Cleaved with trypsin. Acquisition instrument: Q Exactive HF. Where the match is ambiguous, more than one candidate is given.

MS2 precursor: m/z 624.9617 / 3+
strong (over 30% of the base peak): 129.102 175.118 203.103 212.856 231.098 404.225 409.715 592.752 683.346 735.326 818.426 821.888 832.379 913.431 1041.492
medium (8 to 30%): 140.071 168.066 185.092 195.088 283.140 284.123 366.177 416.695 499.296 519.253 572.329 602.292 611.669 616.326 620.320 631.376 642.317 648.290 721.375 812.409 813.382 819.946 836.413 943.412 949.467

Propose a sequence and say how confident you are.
{"TETNRPVDQPSEDSAAR": "almost certain"}

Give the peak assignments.
175.118 y1, 185.092 int(PS), 203.103 a2, 231.098 b2, 404.225 y4, 416.695 y8(2+), 519.253 y5, 602.292 b5, 648.290 y6, 735.326 y7, 813.382 y15-NH3(2+), 821.888 y15(2+), 832.379 y8, 913.431 b8, 943.412 y9-NH3, 1041.492 b9